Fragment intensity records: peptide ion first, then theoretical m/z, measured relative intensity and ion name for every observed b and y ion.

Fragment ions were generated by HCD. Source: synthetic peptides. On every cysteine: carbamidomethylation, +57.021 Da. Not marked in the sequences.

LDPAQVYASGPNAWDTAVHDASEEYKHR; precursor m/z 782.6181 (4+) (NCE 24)
mass=175.119;height=4 y1
mass=229.118;height=15 b2
mass=397.208;height=12 b4
mass=525.267;height=31 b5
mass=615.283;height=15 y15^3
mass=624.335;height=54 b6
mass=636.292;height=12 y10^2
mass=638.962;height=4 y16^3
mass=685.826;height=12 y11^2
mass=709.328;height=42 y18^3
mass=721.345;height=50 y12^2
mass=728.335;height=54 y19^3
mass=757.346;height=58 y20^3
mass=771.868;height=23 y13^2
mass=781.025;height=50 y21^3
mass=787.398;height=15 b7
mass=829.382;height=73 y14^2
mass=835.379;height=100 y22^3
mass=858.436;height=12 b8
mass=868.402;height=31 y23^3
mass=911.088;height=12 y24^3
mass=922.422;height=62 y15^2
mass=945.468;height=4 b9
mass=957.940;height=19 y16^2
mass=967.118;height=19 y26^3
mass=1014.962;height=12 y17^2
mass=1063.488;height=19 y18^2
mass=1091.999;height=19 y19^2
mass=1135.515;height=31 y20^2
mass=1171.033;height=12 y21^2
mass=1252.565;height=8 y22^2
mass=1284.622;height=4 b13

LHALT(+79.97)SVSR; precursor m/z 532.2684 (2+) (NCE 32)
mass=175.119;height=5 y1
mass=251.150;height=100 b2
mass=262.151;height=6 y2
mass=322.187;height=33 b3
mass=361.219;height=3 y3
mass=435.271;height=4 b4
mass=448.251;height=17 y4
mass=475.726;height=47 y8^2
mass=629.265;height=1 y5
mass=742.349;height=4 y6
mass=813.387;height=33 y7
mass=950.445;height=1 y8

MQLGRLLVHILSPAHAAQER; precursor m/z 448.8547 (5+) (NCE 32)
mass=175.119;height=19 y1
mass=260.106;height=10 b2
mass=304.162;height=4 y2
mass=350.208;height=3 b9^3
mass=356.180;height=62 y6^2
mass=391.699;height=10 y7^2
mass=432.220;height=19 y3
mass=440.225;height=63 y8^2
mass=443.906;height=17 y12^3
mass=483.741;height=46 y9^2
mass=503.257;height=63 y4
mass=524.808;height=10 b9^2
mass=540.283;height=22 y10^2
mass=574.294;height=100 y5
mass=581.350;height=3 b10^2
mass=596.825;height=16 y11^2
mass=623.359;height=1 y17^3
mass=711.353;height=23 y6
mass=782.390;height=11 y7
mass=812.481;height=3 b7
mass=879.443;height=19 y8
mass=911.549;height=13 b8
mass=966.475;height=9 y9
mass=1079.559;height=6 y10

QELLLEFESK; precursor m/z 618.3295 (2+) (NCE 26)
mass=147.113;height=4 y1
mass=234.145;height=22 y2
mass=258.108;height=24 b2
mass=363.187;height=8 y3
mass=371.193;height=16 b3
mass=433.237;height=4 y7^2
mass=484.277;height=6 b4
mass=489.779;height=5 y8^2
mass=510.256;height=29 y4
mass=597.361;height=2 b5
mass=639.298;height=65 y5
mass=752.383;height=100 y6
mass=865.467;height=50 y7
mass=978.551;height=48 y8
mass=1089.546;height=1 b9
mass=1107.593;height=6 y9

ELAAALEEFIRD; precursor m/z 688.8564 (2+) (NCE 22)
mass=134.045;height=1 y1
mass=243.134;height=61 b2
mass=290.146;height=83 y2
mass=314.171;height=55 b3
mass=385.208;height=49 b4
mass=403.230;height=30 y3
mass=456.245;height=62 b5
mass=461.237;height=3 y7^2
mass=496.756;height=6 y8^2
mass=532.275;height=9 y9^2
mass=550.298;height=35 y4
mass=567.793;height=24 y10^2
mass=569.329;height=36 b6
mass=622.338;height=61 b11^2
mass=624.335;height=4 y11^2
mass=679.341;height=51 y5
mass=698.372;height=15 b7
mass=808.384;height=100 y6
mass=827.415;height=10 b8
mass=921.468;height=95 y7
mass=974.483;height=13 b9
mass=992.505;height=76 y8
mass=1063.542;height=40 y9
mass=1087.567;height=11 b10
mass=1134.579;height=44 y10

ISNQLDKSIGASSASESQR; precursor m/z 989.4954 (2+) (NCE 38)
mass=175.119;height=29 y1
mass=201.123;height=12 b2
mass=315.166;height=12 b3
mass=390.210;height=19 y3
mass=443.225;height=23 b4
mass=519.252;height=10 y4
mass=606.284;height=7 y5
mass=677.321;height=9 y6
mass=764.353;height=15 y7
mass=851.385;height=24 y8
mass=922.422;height=24 y9
mass=979.444;height=100 y10
mass=1092.528;height=58 y11
mass=1179.560;height=89 y12
mass=1307.655;height=56 y13
mass=1422.682;height=46 y14
mass=1535.766;height=22 y15

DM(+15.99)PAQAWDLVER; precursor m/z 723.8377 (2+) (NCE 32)
mass=175.119;height=14 y1
mass=263.070;height=46 b2
mass=304.162;height=8 y2
mass=360.122;height=6 b3
mass=403.230;height=9 y3
mass=431.159;height=10 b4
mass=508.762;height=2 y8^2
mass=516.314;height=33 y4
mass=559.218;height=2 b5
mass=592.807;height=41 y10^2
mass=630.255;height=3 b6
mass=631.341;height=25 y5
mass=817.420;height=44 y6
mass=888.457;height=63 y7
mass=1016.516;height=48 y8
mass=1087.553;height=25 y9
mass=1184.606;height=100 y10

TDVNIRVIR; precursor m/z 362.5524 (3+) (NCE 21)
mass=175.119;height=2 y1
mass=217.082;height=9 b2
mass=328.732;height=2 y5^2
mass=385.753;height=14 y6^2
mass=435.288;height=97 y7^2
mass=492.801;height=100 y8^2

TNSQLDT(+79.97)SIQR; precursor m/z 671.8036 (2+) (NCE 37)
mass=175.119;height=41 y1
mass=216.098;height=100 b2
mass=303.130;height=34 b3
mass=303.178;height=23 y2
mass=416.262;height=19 y3
mass=503.294;height=40 y4
mass=684.308;height=12 y5
mass=912.419;height=13 y7

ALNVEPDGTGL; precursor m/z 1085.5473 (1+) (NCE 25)
mass=299.171;height=5 b3
mass=398.240;height=5 b4
mass=527.282;height=11 b5
mass=559.272;height=100 y6
mass=688.315;height=10 y7
mass=739.362;height=1 b7
mass=787.383;height=2 y8
mass=796.384;height=2 b8
mass=897.431;height=7 b9
mass=901.426;height=2 y9
mass=954.453;height=2 b10

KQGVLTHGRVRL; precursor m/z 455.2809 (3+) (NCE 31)
mass=132.102;height=2 y1
mass=257.161;height=4 b2
mass=369.230;height=3 y6^2
mass=387.271;height=2 y3
mass=411.235;height=3 b8^2
mass=419.754;height=5 y7^2
mass=476.296;height=8 y8^2
mass=489.286;height=3 b9^2
mass=525.830;height=5 y9^2
mass=526.335;height=3 b5
mass=554.341;height=87 y10^2
mass=618.370;height=100 y11^2
mass=737.453;height=2 y6
mass=821.463;height=4 b8

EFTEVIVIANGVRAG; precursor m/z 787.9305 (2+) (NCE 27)
mass=277.118;height=11 b2
mass=303.178;height=11 y3
mass=378.166;height=8 b3
mass=459.267;height=12 y5
mass=507.209;height=25 b4
mass=573.310;height=35 y6
mass=606.277;height=29 b5
mass=644.347;height=67 y7
mass=719.361;height=23 b6
mass=757.432;height=76 y8
mass=818.429;height=11 b7
mass=856.500;height=100 y9
mass=969.584;height=92 y10
mass=1068.652;height=21 y11
mass=1197.695;height=14 y12
mass=1298.743;height=15 y13

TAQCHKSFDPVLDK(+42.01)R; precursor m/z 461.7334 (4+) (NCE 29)
mass=173.092;height=11 b2
mass=175.119;height=7 y1
mass=287.171;height=9 y4^2
mass=301.151;height=2 b3
mass=345.224;height=67 y2
mass=359.159;height=6 b9^3
mass=385.232;height=1 y6^2
mass=391.510;height=7 b10^3
mass=460.251;height=40 y3
mass=461.917;height=3 y11^3
mass=480.721;height=13 b8^2
mass=538.235;height=51 b9^2
mass=573.336;height=100 y4
mass=586.761;height=26 b10^2
mass=598.240;height=2 b5
mass=636.296;height=13 b11^2
mass=672.404;height=2 y5
mass=769.457;height=2 y6
mass=960.436;height=3 b8
mass=1075.463;height=3 b9

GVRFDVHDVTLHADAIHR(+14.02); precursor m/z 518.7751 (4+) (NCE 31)
mass=189.135;height=33 y1
mass=326.194;height=13 y2
mass=348.693;height=10 y6^2
mass=406.214;height=15 b7^2
mass=439.278;height=11 y3
mass=459.574;height=15 b12^3
mass=463.728;height=32 b8^2
mass=466.913;height=32 y12^3
mass=473.764;height=4 y8^2
mass=499.936;height=38 y13^3
mass=513.262;height=21 b9^2
mass=521.595;height=26 b14^3
mass=524.288;height=11 y9^2
mass=563.786;height=25 b10^2
mass=573.823;height=12 y10^2
mass=575.294;height=100 b5
mass=582.969;height=9 b16^3
mass=620.328;height=18 b11^2
mass=625.342;height=49 y5
mass=631.336;height=49 y11^2
mass=672.357;height=3 y17^3
mass=674.362;height=32 b6
mass=688.857;height=4 b12^2
mass=696.379;height=57 y6
mass=699.865;height=5 y12^2
mass=817.408;height=5 b15^2
mass=833.438;height=13 y7